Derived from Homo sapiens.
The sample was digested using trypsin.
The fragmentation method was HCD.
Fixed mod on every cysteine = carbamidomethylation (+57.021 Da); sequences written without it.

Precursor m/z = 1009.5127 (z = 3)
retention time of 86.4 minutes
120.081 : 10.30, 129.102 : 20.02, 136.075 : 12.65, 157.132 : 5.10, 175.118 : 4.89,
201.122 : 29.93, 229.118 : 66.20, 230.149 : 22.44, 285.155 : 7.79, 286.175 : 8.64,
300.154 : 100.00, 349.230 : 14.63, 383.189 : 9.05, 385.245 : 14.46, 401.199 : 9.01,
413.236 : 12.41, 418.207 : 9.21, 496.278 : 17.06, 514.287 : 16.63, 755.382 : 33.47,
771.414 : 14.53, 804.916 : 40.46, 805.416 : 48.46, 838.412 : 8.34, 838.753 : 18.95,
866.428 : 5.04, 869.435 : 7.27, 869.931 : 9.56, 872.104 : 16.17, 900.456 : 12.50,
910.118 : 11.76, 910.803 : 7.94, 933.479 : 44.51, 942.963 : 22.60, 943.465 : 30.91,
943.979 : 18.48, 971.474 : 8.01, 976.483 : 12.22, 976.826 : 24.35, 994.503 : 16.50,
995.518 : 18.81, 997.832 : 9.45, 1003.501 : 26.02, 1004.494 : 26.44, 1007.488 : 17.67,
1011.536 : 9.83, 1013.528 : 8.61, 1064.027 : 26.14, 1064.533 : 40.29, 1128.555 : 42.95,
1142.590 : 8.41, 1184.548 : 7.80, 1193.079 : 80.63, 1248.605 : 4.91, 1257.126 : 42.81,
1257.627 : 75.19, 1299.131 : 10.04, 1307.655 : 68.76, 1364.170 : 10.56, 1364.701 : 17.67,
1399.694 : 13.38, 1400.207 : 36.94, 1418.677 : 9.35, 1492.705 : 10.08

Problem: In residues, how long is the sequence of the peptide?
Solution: Its length is 26 residues.

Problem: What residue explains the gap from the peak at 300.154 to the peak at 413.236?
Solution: The distance between the peaks is 113.082, which fits the residue mass of leucine or isoleucine (L/I), 113.084.

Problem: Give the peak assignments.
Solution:
175.118	y1 +R
994.503	y9
755.382	y13++
804.916	y14++ +V
869.435	y15++ +E
942.963	y16++ +F
1007.488	y17++ +E
1064.027	y18++ +L
1128.555	y19++ +E
1193.079	y20++ +E
1257.126	y21++ +K
1307.655	y22++ +T
1364.170	y23++ +L
1399.694	y24++ +A
976.483	y25+++ +E
229.118	b2 +VE
300.154	b3 +A
413.236	b4 +L
514.287	b5 +T
771.414	b7 +KE
900.456	b8 +E
1013.528	b9 +L
1142.590	b10 +E
1418.677	b12 +FE
418.207	y3-NH3
1248.605	y11-NH3
1492.705	y13-NH3
1184.548	y20-NH3++
1299.131	y22-NH3++
496.278	b5-H2O
995.518	b9-H2O
1064.533	b18-H2O++
201.122	a2
385.245	a4
1003.501	precursor-H2O+++
230.149	int. TK
286.175	int. ALT
120.081	immonium F
136.075	immonium Y
805.416	y14++ isotope
869.931	y15++ isotope
943.465	y16++ isotope
1257.627	y21++ isotope
1400.207	y24++ isotope

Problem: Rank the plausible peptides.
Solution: VEALTKEELEFEVPFRDLGFNGAPYR
Reliability: very high, 99%
Other candidates: -